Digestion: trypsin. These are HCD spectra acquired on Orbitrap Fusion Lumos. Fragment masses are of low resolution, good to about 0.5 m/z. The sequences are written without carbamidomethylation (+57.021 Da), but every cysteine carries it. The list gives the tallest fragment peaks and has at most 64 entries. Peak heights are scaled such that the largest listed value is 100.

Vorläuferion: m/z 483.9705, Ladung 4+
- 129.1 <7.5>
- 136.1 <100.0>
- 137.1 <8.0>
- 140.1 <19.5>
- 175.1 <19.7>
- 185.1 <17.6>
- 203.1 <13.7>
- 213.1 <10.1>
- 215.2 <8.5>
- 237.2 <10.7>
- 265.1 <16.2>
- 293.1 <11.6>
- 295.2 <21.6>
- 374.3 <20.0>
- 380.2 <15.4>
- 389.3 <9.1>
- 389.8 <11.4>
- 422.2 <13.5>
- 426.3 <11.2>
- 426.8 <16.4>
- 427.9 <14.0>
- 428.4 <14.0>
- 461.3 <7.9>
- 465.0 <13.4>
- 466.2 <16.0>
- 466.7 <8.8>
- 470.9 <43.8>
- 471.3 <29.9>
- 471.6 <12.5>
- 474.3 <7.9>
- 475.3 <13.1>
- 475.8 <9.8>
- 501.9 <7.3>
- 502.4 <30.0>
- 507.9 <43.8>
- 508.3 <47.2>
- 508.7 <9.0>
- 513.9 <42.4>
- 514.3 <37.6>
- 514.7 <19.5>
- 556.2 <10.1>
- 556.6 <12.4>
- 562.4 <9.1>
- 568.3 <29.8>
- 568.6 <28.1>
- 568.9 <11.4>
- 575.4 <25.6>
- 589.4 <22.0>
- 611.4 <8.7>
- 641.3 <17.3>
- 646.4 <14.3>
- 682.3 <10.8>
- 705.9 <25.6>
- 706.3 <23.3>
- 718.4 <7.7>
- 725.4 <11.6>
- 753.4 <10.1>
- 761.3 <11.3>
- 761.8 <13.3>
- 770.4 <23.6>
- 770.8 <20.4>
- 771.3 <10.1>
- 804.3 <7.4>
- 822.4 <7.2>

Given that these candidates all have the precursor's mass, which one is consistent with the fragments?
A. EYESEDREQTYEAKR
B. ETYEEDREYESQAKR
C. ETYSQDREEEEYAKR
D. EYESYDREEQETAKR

Choice B (ETYEEDREYESQAKR). The b and y ions that match come to 7 for A, 14 for B, 5 for C and 7 for D.

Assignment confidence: high, 99%
Identified fragments:
immonium Y	136.1
y11^3	470.9
y12^3	513.9
y4	502.4
y11^2	705.9
y12^2	770.4
y5	589.4
y3	374.3
y1	175.1
y10^2	641.3
a2	203.1
b2-H2O	213.1
y6	718.4